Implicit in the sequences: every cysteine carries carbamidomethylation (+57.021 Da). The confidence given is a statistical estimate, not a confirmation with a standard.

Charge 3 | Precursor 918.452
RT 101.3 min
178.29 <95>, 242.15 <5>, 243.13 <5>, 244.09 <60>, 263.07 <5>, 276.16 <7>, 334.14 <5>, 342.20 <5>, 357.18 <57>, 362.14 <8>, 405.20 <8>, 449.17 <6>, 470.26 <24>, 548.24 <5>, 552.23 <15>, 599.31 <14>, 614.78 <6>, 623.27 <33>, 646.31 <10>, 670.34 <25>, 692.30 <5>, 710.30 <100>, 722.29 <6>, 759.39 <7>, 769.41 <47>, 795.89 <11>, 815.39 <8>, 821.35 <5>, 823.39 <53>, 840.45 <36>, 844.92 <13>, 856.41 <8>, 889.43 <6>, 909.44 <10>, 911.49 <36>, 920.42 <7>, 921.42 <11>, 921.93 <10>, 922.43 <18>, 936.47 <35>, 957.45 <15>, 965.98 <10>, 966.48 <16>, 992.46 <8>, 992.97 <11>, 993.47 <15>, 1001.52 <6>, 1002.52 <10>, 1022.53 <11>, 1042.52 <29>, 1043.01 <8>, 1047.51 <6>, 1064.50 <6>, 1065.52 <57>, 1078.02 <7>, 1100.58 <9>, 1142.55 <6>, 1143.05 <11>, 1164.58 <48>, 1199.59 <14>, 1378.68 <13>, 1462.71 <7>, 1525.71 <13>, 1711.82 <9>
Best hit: DQIIEAVAAMSVM[+15.9949]DVVELISAM[+15.9949]EEK, 99%
Mods: oxidation on M13 and oxidation on M22 | Elemental formula: C116H197N27O43S3 | Protein match: Large ribosomal subunit protein bL12 (rplL, P0A7K4) | Position in protein: 6-30 | Taxon: Escherichia coli | Measured neutral mass: 2752.334 Da
Fragment assignments:
ion	m/z
int(QI)	242.15
int(IE)	243.13
b2	244.09
int(M[+15.9949]D)	263.07
y2	276.16
int(SVM[+15.9949])	334.14
int(VEL)	342.20
b3	357.18
int(VM[+15.9949]D)	362.14
y3	405.20
int(SVM[+15.9949]D)	449.17
b4	470.26
y4	552.23
b5	599.31
y5	623.27
y6-CH4SO	646.31
b6	670.34
y6-H2O	692.30
y6	710.30
y7-CH4SO	759.39
b7	769.41
y7	823.39
b8	840.45
y15 2+	856.41
b9	911.49
y16 2+	921.93
y16 2+ isotope	922.43
y8	936.47
y17 2+	957.45
y18 2+	992.97
y18 2+ isotope	993.47
y9-CH4SO	1001.52
b10	1042.52
y9-H2O	1047.51
y9	1065.52
y20 2+	1078.02
y10-CH4SO	1100.58
y21 2+	1142.55
y21 2+ isotope	1143.05
y10	1164.58
y12	1378.68
y13	1525.71
y15	1711.82

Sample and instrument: The sample under study is from Escherichia coli. The sample: fraction: peptide SEC fraction 5. Protein cleavage by trypsin. Which instrument and fragmentation? Orbitrap Fusion Lumos and HCD.